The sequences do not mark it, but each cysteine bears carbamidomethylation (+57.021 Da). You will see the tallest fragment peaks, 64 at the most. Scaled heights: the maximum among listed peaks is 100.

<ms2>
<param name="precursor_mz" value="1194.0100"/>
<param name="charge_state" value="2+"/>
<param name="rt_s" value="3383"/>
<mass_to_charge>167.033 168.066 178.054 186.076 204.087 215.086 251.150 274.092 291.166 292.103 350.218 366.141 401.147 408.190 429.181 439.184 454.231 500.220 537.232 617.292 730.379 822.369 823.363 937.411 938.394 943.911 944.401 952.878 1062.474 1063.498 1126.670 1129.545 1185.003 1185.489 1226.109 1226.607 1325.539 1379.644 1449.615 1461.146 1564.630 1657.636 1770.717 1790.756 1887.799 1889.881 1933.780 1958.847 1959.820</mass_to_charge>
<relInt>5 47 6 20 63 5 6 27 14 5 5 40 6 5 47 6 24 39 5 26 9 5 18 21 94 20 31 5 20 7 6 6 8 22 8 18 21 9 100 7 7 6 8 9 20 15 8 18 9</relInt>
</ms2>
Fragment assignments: 291.166 is y3 | 454.231 is y4 | 617.292 is y5 | 730.379 is y6 | 1449.615 is y13 | 1564.630 is y14 | 823.363 is b8 | 938.394 is b9 | 1657.636 is b16 | 1770.717 is b17 | 1933.780 is b18 | 429.181 is b4-H2O | 500.220 is b5-H2O | 1185.003 is prec-H2O 2+ | 1185.489 is prec-NH3 2+
Call: M(+15.99)LADAPPQ(-17.03)DPSCCSGALYYGSK
Posterior probability: 35%
Other candidates: none in contention
Neutral mass: 2386.005 Da

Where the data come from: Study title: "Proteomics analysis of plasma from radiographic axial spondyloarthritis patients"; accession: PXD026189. The sample material stems from Homo sapiens. Plasma proteomics of biologic-naive axial spondyloarthritis patients before and during treatment with the TNF inhibitor adalimumab, sampled at baseline, day 3-5, week 2 and week 14. Patients were classified as responders or non-responders by ASAS20 at week 14 to find markers of treatment effect and response. Sample details: material: depleted plasma; treatment: adalimumab; clinical group: axial spondyloarthritis, non-responder. Protease used: trypsin. The peptides were measured on Q Exactive HF.